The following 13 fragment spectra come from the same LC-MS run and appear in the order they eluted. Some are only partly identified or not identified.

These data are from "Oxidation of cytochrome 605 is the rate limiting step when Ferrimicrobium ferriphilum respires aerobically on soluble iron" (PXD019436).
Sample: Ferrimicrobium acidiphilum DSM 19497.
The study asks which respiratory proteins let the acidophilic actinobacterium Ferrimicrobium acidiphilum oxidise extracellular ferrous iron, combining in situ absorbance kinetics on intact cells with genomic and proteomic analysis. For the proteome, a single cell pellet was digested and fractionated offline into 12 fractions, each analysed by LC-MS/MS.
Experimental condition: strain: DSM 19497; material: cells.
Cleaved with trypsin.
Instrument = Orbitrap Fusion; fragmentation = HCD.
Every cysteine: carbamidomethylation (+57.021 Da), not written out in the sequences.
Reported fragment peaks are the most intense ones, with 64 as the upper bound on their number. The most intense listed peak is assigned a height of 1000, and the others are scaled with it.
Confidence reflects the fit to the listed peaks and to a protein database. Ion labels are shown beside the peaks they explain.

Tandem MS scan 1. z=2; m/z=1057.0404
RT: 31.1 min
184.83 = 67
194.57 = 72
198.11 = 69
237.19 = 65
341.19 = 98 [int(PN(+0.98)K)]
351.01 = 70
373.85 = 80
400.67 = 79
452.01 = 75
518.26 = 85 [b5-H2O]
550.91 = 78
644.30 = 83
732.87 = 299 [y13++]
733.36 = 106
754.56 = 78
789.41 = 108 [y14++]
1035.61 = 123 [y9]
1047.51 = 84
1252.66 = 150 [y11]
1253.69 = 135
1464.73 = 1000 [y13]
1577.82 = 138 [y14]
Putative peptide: TASYLLPDGCPNPN(+0.98)KVIPR
Probability correct: 45%
Runners-up: TASYLLPDGCPN(+0.98)PNKVIPR (confidence 10%)

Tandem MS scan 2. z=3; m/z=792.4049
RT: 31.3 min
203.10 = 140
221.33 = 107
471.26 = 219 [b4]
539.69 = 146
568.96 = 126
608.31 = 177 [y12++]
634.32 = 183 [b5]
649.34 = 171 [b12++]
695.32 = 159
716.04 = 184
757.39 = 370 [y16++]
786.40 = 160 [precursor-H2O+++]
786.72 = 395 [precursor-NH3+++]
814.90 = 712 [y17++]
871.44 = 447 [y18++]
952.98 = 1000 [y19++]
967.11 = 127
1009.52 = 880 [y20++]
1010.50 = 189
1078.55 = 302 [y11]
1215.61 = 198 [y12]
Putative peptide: NDKLYIN(+0.98)AGGIHGSGLSVTSGWK
Probability correct: 90%
Runners-up: nothing close
Stretches of unproven order: N1-K3, A8-I11, G13-K23

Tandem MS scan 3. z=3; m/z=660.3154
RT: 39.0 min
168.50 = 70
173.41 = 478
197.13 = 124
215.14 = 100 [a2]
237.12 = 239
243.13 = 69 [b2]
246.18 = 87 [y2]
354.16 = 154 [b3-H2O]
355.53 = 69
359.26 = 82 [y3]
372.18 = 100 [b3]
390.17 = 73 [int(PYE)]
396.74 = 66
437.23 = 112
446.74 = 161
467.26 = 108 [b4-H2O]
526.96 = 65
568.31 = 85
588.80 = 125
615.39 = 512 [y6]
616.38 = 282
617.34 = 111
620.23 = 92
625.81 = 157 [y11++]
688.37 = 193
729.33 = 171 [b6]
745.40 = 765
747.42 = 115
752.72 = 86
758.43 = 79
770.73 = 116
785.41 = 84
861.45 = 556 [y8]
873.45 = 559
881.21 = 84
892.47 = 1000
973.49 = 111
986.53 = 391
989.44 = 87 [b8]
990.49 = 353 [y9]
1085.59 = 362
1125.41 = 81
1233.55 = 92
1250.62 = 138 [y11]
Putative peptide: EIELEDPYEN(+0.98)MGAQLVK
Probability correct: 70%
Runners-up: EIELEDPYENMGAQ(+0.98)LVK (confidence 25%)
Source protein: Chaperonin GroEL (groEL2, A0A0D8FX83)
Residues: 58-74

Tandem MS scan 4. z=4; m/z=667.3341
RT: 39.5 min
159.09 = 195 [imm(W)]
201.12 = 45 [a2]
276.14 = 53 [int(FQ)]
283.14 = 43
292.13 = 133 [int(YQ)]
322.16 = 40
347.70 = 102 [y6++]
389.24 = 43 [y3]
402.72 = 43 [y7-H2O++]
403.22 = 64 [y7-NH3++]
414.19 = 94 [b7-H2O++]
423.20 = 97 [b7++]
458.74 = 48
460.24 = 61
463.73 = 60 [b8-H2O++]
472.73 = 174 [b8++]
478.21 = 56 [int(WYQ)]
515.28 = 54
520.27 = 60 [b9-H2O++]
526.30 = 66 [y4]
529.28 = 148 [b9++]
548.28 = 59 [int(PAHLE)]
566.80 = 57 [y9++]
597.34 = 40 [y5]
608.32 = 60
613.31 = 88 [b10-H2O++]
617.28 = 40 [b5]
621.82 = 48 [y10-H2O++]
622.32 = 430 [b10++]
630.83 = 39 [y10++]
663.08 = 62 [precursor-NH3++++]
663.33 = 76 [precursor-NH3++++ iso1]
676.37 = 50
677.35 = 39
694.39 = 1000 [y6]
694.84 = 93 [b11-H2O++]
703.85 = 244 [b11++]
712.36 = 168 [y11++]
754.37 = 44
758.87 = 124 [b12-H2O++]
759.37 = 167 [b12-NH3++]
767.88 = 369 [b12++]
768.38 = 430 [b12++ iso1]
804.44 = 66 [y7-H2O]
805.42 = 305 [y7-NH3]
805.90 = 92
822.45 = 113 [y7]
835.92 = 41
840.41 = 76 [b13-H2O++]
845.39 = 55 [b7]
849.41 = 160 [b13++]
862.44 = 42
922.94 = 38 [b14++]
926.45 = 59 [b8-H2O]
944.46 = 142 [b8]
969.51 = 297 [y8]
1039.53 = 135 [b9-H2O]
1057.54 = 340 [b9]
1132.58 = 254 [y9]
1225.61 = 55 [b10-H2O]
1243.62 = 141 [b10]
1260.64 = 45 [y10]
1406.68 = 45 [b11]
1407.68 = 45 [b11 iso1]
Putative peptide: EVNHHLDVLWYQYFQPAHLEK
Probability correct: 99%
Runners-up: nothing close
Source protein: Superoxide dismutase [Ni] (sodN, A0A0D8FWJ3)
Residues: 137-157
Termini: one end was not made by the enzyme
Stretches of unproven order: E1-H5, L6-D7, L19-K21

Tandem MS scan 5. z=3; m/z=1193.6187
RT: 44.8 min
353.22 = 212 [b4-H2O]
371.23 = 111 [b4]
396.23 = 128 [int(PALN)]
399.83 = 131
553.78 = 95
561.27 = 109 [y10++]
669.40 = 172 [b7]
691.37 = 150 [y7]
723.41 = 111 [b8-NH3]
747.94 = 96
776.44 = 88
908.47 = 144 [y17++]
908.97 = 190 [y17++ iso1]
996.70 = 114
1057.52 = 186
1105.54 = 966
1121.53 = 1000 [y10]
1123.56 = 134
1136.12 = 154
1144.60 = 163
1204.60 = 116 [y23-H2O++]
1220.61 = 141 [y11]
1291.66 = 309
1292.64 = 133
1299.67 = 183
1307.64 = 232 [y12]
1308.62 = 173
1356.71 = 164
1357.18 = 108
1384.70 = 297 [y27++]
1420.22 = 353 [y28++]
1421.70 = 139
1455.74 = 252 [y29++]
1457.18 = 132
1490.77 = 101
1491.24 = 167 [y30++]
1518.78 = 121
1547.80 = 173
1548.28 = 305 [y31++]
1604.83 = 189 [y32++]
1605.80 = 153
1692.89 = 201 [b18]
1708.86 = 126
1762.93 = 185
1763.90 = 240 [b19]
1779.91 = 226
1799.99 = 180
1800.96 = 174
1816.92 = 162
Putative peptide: AVSLLNAAAGN(+0.98)GIAHTMVAPALNLSVPM(+15.99)WGLSGTEK
Probability correct: 30%
Runners-up: AVSLLNAAAGNGIAHTMVAPALN(+0.98)LSVPM(+15.99)WGLSGTEK (confidence 30%); AVSLLNAAAGNGIAHTMVAPALN(+0.98)LSVPMW(+15.99)GLSGTEK (confidence 5%)

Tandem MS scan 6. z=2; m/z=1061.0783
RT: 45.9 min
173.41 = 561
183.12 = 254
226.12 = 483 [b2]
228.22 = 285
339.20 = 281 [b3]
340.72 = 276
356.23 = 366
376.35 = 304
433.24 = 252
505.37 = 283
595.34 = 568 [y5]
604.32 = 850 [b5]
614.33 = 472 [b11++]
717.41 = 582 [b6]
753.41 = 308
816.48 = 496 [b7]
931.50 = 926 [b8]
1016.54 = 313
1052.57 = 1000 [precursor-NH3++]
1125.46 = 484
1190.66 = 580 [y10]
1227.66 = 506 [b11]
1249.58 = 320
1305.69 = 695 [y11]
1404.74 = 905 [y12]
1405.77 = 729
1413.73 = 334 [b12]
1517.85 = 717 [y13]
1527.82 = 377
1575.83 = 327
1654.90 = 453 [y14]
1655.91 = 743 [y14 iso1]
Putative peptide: (+26.02)-QALQHLVDQPAWITSFLK
Probability correct: 85%
Runners-up: nothing close
Source protein: Periplasmic oligopeptide-binding protein (oppA, A0A0D8FXN5)
Residues: 373-390
Stretches of unproven order: Q1-A2, Q9-A11, T14-K18

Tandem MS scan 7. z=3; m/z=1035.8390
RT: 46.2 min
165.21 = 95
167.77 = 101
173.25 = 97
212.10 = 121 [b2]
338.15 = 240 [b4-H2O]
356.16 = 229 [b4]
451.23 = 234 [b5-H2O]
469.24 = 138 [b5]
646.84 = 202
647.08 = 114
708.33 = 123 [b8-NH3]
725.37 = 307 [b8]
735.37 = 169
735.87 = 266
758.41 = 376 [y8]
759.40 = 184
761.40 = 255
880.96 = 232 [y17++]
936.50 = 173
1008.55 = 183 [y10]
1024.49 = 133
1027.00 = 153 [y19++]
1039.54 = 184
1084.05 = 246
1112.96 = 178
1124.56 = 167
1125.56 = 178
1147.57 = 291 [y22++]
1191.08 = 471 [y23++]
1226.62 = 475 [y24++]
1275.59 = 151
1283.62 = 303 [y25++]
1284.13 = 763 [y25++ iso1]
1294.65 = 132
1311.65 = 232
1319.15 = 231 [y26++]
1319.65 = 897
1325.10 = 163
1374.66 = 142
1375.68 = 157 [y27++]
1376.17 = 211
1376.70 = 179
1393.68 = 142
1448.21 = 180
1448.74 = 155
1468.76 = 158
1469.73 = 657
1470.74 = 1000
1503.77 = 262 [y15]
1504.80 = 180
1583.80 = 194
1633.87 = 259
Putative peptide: (+26.02)-ANGSIANASGALYEWAGGYAFHLPTVADAGK
Probability correct: 30%
Runners-up: nothing close

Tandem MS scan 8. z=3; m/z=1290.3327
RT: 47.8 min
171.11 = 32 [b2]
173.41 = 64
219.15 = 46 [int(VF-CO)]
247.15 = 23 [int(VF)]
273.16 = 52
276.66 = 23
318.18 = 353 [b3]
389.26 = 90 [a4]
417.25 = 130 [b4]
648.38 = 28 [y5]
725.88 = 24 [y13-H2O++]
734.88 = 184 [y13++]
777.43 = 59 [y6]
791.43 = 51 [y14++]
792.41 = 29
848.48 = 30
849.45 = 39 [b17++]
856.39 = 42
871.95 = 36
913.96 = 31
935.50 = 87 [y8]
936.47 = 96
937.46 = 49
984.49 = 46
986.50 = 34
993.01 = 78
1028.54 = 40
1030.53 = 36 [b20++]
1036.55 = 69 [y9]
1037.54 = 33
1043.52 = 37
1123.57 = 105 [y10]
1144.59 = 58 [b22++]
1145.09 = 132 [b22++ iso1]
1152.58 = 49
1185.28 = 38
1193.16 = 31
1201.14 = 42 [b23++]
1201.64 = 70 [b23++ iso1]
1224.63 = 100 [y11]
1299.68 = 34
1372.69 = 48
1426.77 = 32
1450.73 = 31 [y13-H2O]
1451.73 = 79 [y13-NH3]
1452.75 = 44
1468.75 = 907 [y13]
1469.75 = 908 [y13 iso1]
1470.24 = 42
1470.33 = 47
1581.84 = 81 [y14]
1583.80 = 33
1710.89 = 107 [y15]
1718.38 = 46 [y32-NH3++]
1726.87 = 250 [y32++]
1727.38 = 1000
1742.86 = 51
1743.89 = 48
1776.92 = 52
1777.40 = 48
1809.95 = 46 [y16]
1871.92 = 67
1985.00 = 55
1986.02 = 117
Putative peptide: AVFVPN(-17.03)ASYSGPVKPSLSQFVELPFTSTSAEFNVLR
Probability correct: 30%
Runners-up: nothing close

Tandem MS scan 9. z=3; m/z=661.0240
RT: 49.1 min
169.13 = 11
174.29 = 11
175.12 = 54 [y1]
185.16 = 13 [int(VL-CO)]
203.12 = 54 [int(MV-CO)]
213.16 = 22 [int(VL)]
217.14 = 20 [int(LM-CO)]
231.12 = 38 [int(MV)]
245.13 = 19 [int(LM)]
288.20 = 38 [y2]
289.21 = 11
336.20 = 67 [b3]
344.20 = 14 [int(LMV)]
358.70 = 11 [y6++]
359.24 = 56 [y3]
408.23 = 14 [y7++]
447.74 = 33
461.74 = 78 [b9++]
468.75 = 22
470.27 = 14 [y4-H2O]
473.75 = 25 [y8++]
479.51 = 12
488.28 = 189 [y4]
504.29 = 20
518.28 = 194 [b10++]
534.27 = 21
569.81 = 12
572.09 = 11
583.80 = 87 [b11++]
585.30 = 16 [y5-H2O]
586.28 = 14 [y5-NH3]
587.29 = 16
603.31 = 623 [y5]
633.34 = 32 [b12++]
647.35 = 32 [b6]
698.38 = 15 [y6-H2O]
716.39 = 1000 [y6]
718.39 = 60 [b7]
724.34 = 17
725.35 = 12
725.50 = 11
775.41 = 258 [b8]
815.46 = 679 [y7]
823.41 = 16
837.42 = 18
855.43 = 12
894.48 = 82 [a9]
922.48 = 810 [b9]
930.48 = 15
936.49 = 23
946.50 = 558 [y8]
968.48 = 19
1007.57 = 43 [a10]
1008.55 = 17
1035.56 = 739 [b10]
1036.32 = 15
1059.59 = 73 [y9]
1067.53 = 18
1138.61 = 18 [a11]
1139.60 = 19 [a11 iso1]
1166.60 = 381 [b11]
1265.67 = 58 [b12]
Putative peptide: VVHPVDAGFLMVLDEALR
Probability correct: 99%
Runners-up: nothing close
Source protein: Valine--tRNA ligase (valS, A0A0D8FVX9)
Residues: 653-670
Termini: one end was not made by the enzyme
Stretches of unproven order: V1-H3, P4-D6

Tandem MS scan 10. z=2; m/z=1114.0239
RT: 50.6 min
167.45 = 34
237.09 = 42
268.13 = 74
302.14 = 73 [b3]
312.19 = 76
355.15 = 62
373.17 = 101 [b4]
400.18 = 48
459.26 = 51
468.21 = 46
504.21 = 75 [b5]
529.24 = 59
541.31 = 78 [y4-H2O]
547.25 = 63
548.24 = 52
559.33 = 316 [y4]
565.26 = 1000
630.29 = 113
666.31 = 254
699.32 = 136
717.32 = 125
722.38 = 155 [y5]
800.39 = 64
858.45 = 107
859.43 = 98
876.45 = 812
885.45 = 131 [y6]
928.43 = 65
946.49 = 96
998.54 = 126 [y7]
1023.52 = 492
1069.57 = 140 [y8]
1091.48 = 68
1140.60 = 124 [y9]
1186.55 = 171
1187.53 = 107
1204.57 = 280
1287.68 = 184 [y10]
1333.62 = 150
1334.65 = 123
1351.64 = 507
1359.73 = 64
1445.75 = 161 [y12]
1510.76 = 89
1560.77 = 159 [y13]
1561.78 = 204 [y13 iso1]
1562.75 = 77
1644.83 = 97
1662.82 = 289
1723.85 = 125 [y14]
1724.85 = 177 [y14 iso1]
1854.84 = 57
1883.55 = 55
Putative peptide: SDVAMYDSAFAALYYPW(+15.99)IK
Probability correct: 65%
Runners-up: SDVAMYDSAFAALYYP(+15.99)WIK (confidence 10%)

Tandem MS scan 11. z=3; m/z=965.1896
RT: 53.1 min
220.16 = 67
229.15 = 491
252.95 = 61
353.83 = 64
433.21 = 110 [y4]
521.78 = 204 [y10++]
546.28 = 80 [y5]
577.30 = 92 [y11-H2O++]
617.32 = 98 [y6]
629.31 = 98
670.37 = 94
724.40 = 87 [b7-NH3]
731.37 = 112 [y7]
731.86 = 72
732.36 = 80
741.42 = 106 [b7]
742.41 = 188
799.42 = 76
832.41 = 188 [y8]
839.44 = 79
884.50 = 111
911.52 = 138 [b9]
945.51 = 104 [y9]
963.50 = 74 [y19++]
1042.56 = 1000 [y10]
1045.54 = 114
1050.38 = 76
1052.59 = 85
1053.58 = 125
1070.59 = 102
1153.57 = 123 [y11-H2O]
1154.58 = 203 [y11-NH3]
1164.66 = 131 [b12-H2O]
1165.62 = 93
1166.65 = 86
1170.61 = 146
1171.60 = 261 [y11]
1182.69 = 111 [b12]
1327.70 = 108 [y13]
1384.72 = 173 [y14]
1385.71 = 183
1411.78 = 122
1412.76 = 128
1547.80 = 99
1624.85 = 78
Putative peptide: LGQSQ(+0.98)LLGLGTILDVGGVQ(+0.98)PLTNALNDGK
Probability correct: 40%
Runners-up: LGQ(+0.98)SQLLGLGTILDVGGVQ(+0.98)PLTNALNDGK (confidence 40%); LGQ(+0.98)SQ(+0.98)LLGLGTILDVGGVQPLTNALNDGK (confidence 10%)
Source protein: D-alanyl-D-alanine carboxypeptidase (FEAC_08450, A0A0D8FWD0)
Residues: 289-317

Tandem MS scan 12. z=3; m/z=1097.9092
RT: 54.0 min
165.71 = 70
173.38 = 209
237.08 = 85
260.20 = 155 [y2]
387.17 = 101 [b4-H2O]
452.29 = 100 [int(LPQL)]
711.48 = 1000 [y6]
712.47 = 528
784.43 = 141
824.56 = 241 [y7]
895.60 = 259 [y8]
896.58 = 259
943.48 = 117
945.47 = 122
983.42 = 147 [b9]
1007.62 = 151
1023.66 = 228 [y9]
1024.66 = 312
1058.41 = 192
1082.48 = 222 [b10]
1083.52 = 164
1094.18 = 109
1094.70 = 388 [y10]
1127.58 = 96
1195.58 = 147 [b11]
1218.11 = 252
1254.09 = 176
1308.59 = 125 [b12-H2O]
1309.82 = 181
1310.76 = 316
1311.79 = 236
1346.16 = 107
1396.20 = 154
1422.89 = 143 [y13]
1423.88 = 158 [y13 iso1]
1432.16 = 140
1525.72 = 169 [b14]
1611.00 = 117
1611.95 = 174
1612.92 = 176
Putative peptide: AMTTFSSQQ(+0.98)VLMQAGVGMLSQAQALPQLILK
Probability correct: 45%
Runners-up: AMTTFSSQ(+0.98)QVLMQAGVGMLSQAQALPQLILK (confidence 40%)
Source protein: Flagellin (hag, A0A0D8FYD3)
Residues: 244-274

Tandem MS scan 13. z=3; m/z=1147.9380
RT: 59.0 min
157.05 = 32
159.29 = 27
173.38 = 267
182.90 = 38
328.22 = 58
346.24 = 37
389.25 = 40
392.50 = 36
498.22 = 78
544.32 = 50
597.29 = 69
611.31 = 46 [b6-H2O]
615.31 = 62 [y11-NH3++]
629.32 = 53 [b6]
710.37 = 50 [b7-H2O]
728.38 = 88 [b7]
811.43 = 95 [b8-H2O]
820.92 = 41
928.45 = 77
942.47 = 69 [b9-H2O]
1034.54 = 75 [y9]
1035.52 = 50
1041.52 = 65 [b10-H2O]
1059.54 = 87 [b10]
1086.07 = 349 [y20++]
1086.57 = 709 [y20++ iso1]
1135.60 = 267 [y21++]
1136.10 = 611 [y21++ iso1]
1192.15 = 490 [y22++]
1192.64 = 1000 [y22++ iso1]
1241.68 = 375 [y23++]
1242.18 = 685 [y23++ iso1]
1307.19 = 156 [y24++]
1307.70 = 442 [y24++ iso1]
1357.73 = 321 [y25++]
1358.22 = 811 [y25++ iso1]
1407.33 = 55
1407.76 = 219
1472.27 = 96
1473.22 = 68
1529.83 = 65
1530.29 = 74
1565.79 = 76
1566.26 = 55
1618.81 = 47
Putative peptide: LSIADEVTMVIVPDLVTAATRPDGTIDLAMWK
Probability correct: 90%
Runners-up: nothing close
Source protein: Phage tail sheath protein (FEAC_28460, A0A0D8FR14)
Residues: 237-268
Termini: one end was not made by the enzyme
Stretches of unproven order: L1-E6, P13-D23, G24-K32